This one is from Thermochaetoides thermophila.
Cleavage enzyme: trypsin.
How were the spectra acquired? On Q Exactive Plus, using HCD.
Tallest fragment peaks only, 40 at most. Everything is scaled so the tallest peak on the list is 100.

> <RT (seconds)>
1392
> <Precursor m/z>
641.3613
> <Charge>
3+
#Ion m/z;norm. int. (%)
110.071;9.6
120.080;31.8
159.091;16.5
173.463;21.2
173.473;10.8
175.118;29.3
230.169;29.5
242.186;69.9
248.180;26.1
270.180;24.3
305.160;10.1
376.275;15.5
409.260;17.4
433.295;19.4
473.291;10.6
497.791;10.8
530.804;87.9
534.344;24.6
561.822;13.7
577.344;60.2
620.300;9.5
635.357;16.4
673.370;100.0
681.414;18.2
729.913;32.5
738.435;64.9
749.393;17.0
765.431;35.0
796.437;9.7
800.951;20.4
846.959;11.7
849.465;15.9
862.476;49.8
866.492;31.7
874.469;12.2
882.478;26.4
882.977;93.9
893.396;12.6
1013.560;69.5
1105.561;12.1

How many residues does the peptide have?
14 residues.

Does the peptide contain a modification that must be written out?
Yes, it carries a TMT 6/10/11-plex tag on the N-terminus and a TMT 6/10/11-plex tag on K2.

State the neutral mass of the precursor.
Multiplying (m/z − 1.00728) by 3 gives a neutral mass of 1921.062 Da.

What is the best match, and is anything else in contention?
[+229.1629]-TK[+229.1629]EGADLGDLAAFR - 99%

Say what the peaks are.
120.080 → imm(F)
175.118 → y(1)+
230.169 → whole tag
305.160 → y(2)-NH3+
409.260 → b(3)++
473.291 → b(5)++
530.804 → b(6)++
577.344 → y(5)+
635.357 → parent-H2O+++
673.370 → b(9)++
729.913 → b(10)++
749.393 → y(7)+
765.431 → b(11)++
796.437 → y(13)++
800.951 → b(12)++
862.476 → y(8)+
1105.561 → y(11)+

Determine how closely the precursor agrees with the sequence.
The calculated m/z equals 641.3631; accordingly, the error equals -2.8 ppm.

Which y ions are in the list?
y1, y5, y7, y8, y11 and y13.